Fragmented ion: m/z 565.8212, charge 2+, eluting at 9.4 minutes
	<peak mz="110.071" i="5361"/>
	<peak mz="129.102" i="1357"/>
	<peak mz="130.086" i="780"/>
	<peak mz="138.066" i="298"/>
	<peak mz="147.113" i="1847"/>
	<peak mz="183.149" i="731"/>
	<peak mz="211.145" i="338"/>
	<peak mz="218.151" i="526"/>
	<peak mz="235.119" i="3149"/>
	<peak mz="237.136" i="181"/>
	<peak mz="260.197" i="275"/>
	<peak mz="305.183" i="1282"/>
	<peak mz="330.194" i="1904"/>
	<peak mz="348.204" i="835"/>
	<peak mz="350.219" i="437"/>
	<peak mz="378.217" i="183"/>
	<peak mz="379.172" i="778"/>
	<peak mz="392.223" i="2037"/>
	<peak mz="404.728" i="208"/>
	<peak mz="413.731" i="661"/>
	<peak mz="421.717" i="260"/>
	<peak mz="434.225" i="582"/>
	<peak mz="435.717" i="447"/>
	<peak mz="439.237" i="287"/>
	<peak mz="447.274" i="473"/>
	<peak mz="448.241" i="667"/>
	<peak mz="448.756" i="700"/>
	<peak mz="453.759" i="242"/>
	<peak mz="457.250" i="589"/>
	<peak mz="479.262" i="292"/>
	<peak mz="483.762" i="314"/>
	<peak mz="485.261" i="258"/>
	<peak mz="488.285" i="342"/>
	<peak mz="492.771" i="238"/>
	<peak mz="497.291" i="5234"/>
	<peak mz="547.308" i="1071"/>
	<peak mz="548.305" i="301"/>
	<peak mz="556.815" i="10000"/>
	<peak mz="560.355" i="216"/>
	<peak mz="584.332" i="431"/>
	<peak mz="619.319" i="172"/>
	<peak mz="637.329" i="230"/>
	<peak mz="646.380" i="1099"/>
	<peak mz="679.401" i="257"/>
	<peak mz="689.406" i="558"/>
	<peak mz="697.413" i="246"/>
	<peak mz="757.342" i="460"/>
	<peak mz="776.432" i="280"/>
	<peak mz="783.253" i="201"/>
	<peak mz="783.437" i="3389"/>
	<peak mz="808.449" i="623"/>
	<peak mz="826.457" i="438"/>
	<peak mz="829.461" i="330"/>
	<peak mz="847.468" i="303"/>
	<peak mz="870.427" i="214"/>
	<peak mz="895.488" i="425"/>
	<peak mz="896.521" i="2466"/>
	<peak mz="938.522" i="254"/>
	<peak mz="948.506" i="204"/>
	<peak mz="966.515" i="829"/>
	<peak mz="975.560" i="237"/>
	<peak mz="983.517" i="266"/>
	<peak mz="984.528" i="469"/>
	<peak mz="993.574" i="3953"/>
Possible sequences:
#1 HPIHVLESAK: 0.50
#2 HPIHVIESAK: 0.50
The sequence fits with Ile and with Leu.
Precursor neutral mass: 1129.628 Da
Ions assigned (best match): 147.113 y1, 218.151 y2, 305.183 y3, 434.225 y4, 547.308 y5, 646.380 y6, 783.437 y7, 392.223 y7^2, 896.521 y8, 993.574 y9, 497.291 y9^2, 235.119 b2, 348.204 b3, 485.261 b4, 584.332 b5, 697.413 b6, 826.457 b7, 413.731 b7^2, 457.250 b8^2, 984.528 b9, 492.771 b9^2, 129.102 y1-18, 130.086 y1-17, 975.560 y9-18, 488.285 y9-18^2, 330.194 b3-18, 679.401 b6-18, 808.449 b7-18, 404.728 b7-18^2, 895.488 b8-18, 448.241 b8-18^2, 966.515 b9-18, 483.762 b9-18^2, 556.815 precursor-18^2, 183.149 PI-28 internal, 211.145 PI internal, 237.136 HV internal, 350.219 IHV internal, 447.274 PIHV internal, 479.262 HVLE internal, 560.355 PIHVL internal, 110.071 imm(H)

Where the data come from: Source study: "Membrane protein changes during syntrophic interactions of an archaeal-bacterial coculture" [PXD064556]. Species listed for the study: Nitratidesulfovibrio vulgaris str. Hildenborough and Methanococcus maripaludis S2. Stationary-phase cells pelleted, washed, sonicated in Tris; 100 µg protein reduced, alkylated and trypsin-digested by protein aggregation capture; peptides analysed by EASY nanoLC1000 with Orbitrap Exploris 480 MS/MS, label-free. The protease here was trypsin. Acquisition details: instrument Orbitrap Exploris 480, fragmentation HCD.